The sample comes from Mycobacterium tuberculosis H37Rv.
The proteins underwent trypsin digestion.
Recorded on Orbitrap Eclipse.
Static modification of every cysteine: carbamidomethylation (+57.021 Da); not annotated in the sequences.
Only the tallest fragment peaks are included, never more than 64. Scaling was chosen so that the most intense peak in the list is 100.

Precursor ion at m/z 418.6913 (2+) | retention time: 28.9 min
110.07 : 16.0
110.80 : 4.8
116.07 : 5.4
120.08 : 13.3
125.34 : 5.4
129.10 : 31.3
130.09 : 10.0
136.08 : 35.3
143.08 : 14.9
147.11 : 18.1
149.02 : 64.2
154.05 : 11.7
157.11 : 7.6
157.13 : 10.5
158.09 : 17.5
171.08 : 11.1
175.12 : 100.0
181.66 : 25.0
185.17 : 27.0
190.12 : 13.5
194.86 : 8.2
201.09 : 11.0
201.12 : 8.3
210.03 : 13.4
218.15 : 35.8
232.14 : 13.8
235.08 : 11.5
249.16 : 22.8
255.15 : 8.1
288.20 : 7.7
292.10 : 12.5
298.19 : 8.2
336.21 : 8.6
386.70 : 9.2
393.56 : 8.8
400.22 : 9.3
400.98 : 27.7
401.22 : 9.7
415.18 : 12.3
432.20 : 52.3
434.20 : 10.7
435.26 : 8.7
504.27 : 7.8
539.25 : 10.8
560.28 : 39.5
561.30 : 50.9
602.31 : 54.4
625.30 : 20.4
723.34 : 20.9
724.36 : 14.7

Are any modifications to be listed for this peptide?
Yes, as follows: oxidation on M2.

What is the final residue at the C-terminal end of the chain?
It is arginine (R).

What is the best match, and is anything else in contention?
SM[Oxidation]GIPCR - 90%

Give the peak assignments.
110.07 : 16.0 ?
110.80 : 4.8 ?
116.07 : 5.4 ?
120.08 : 13.3 ?
125.34 : 5.4 ?
129.10 : 31.3 ?
130.09 : 10.0 ?
136.08 : 35.3 ?
143.08 : 14.9 ?
147.11 : 18.1 ?
149.02 : 64.2 ?
154.05 : 11.7 ?
157.11 : 7.6 y1-H2O+
157.13 : 10.5 ?
158.09 : 17.5 y1-NH3+
171.08 : 11.1 b2-CH4SO+
175.12 : 100.0 y1+
181.66 : 25.0 ?
185.17 : 27.0 ?
190.12 : 13.5 ?
194.86 : 8.2 ?
201.09 : 11.0 ?
201.12 : 8.3 ?
210.03 : 13.4 ?
218.15 : 35.8 ?
232.14 : 13.8 ?
235.08 : 11.5 b2+
249.16 : 22.8 ?
255.15 : 8.1 ?
288.20 : 7.7 ?
292.10 : 12.5 b3+
298.19 : 8.2 ?
336.21 : 8.6 ?
386.70 : 9.2 ?
393.56 : 8.8 ?
400.22 : 9.3 ?
400.98 : 27.7 ?
401.22 : 9.7 ?
415.18 : 12.3 y3-NH3+
432.20 : 52.3 y3+
434.20 : 10.7 ?
435.26 : 8.7 ?
504.27 : 7.8 ?
539.25 : 10.8 ?
560.28 : 39.5 ?
561.30 : 50.9 ?
602.31 : 54.4 y5+
625.30 : 20.4 ?
723.34 : 20.9 ?
724.36 : 14.7 ?

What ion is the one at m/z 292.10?
Ion: b3+. m/z: 292.10. Corresponds to the first 3 residues (SMG), charge 1+.

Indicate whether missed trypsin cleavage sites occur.
There are none.